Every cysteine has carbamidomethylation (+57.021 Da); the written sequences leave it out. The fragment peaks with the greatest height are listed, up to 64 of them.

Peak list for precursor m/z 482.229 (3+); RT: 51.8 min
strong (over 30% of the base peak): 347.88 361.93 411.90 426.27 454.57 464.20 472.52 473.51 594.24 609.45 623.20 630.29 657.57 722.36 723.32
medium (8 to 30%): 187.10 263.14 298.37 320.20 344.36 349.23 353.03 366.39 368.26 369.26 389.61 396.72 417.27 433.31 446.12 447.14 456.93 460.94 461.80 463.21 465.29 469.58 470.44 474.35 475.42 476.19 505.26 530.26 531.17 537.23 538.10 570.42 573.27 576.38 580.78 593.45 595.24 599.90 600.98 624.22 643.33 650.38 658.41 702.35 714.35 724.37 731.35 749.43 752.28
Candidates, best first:
1) SVHDALVEGGMSDK (fairly high, 90%)
PTMs: none | Formula: C59H97N17O23S | Order taken from the database: S1-V2, H3-L6, G10-M11, S12-K14
Peak identities: y12++ at 630.29; b8++ at 426.27; y6+ at 594.24; b7++ at 361.93; y7+ at 723.32; y8++ at 411.90; b6+ at 623.20; b7+ at 722.36; b9++ at 454.57; y5+ at 537.23; y6+ isotope at 595.24; y3+ at 349.23; y4-NH3+ at 463.21; b2+ at 187.10; b6+ isotope at 624.22; y7+ isotope at 724.37; y5+ isotope at 538.10

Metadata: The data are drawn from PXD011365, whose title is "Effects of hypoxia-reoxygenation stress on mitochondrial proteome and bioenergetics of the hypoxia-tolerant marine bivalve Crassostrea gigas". The biological material was derived from Magallana gigas. Proteins were digested with trypsin. The method of fragmentation was CID. Fragments were measured at unit resolution, so match them within 0.5 m/z.